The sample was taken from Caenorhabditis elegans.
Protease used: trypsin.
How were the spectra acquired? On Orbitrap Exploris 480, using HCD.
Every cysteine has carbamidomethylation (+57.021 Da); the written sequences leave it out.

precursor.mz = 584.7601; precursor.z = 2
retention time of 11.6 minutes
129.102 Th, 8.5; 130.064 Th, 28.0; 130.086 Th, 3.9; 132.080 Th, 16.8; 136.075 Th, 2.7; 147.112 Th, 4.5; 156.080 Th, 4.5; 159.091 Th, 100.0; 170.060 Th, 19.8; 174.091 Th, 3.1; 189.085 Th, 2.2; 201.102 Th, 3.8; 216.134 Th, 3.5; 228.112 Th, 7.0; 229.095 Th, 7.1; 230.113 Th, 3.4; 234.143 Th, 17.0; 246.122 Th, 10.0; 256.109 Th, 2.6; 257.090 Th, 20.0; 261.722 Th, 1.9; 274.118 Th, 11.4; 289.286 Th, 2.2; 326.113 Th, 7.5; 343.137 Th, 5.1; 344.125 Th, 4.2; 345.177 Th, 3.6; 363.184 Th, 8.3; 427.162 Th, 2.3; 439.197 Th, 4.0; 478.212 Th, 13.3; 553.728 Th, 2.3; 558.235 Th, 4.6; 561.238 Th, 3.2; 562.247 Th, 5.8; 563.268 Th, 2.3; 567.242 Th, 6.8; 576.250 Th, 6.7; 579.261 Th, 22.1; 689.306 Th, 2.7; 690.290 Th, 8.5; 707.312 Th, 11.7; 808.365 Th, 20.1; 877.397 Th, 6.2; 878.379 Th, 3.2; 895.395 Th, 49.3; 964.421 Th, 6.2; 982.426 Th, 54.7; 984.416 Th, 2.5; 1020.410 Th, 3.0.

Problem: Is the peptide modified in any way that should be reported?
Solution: Nope.

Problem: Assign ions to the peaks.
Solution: 129.102 y1-H2O; 130.086 y1-NH3; 147.112 y1; 159.091 immonium W; 189.085 int ST; 216.134 y2-H2O; 230.113 int TQ; 234.143 y2; 246.122 a2; 256.109 b2-H2O; 274.118 b2; 343.137 b3-H2O; 345.177 y3-H2O; 363.184 y3; 439.197 y8-H2O 2+; 478.212 y4; 576.250 p-NH3 2+; 579.261 y5; 689.306 y6-H2O; 690.290 y6-NH3; 707.312 y6; 808.365 y7; 878.379 y8-NH3; 895.395 y8; 964.421 y9-H2O; 982.426 y9

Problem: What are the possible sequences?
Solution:
- WSSTQTDESK, probability 0.99

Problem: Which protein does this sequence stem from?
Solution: Elongation factor 2 (eef-2, P29691), residues 271 to 280.

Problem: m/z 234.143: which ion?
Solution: It is y2 at m/z 234.143: the last 2 residues (SK), charge 1+.

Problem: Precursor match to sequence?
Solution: The theoretical value, m/z 584.7595, yields a relative error of +1.1 ppm.

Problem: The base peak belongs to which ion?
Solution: The ion immonium W accounts for m/z 159.091: the immonium ion of tryptophan.